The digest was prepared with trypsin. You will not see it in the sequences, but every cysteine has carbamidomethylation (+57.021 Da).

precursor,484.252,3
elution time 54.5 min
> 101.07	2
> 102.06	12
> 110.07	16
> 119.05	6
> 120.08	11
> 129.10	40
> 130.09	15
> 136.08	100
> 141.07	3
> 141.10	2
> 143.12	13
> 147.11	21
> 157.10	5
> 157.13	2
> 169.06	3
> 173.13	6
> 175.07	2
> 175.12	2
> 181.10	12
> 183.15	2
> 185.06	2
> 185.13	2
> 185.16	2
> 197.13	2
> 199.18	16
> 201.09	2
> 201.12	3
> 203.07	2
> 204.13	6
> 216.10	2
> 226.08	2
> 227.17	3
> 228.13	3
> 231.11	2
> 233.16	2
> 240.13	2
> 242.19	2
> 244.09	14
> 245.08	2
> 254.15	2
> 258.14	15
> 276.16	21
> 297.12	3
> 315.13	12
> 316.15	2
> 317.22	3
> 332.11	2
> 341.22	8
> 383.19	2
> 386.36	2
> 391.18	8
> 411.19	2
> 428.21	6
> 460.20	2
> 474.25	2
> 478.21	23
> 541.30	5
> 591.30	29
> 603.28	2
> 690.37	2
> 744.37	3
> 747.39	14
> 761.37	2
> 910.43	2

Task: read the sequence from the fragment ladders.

Precursor m/z 484.252, charge 3+, neutral mass 1449.734 Da.

y ladder as read from the C-terminus, with water plus a proton (19.018) as the base:
y1 147.11: +128.09 = K
y2 276.16: +129.05 = E
y3 391.18: +115.02 = D
y4 478.21: +87.03 = S
y5 591.30: +113.09 = L/I
y 747.39: +156.09 = a mass that would fit R, or G + V
The last y ion falls 703.35 short of MH+, which corresponds to a gap that this step does not resolve

b series, N-terminal residue first, counted from a proton (1.007):
b2 227.17: +226.16 = possibly L/I + L/I
b3 341.22: +114.05 = N
b5 541.30: +200.08 = a mass that would fit A + E

From b 541.30, y 747.39 and the neutral mass: 163.06 = Y

Partial sequence: {226.16}N{200.08}Y{156.09}LSDEK. Leu and Ile weigh the same, so both are written L.

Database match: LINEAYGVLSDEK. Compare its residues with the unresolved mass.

LI accounts for the 226.16 gap (calc. 226.168).
EA accounts for the 200.08 gap (calc. 200.080).
GV accounts for the 156.09 gap (calc. 156.090).
Peptide mass: 1449.735 Da (calculated).

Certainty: 99%
Annotation: 102.06 [imm E] | 129.10 [y1-H2O] | 130.09 [y1-NH3] | 136.08 [imm Y] | 147.11 [y1] | 157.10 [internal-GV] | 173.13 [internal-LS-CO] | 175.07 [internal-SD-CO] | 185.06 [internal-SD-H2O] | 199.18 [a2] | 201.09 [internal-EA] | 201.12 [internal-LS] | 203.07 [internal-SD] | 216.10 [internal-NE-CO] | 226.08 [internal-NE-H2O] | 227.17 [b2] | 228.13 [internal-IN] | 244.09 [internal-NE] | 245.08 [internal-DE] | 258.14 [y2-H2O] | 276.16 [y2] | 297.12 [internal-NEA-H2O] | 315.13 [internal-NEA] | 316.15 [internal-LSD] | 332.11 [internal-SDE] | 341.22 [b3] | 391.18 [y3] | 428.21 [internal-INEA] | 460.20 [y4-H2O] | 478.21 [y4] | 541.30 [b5] | 591.30 [y5] | 747.39 [y7]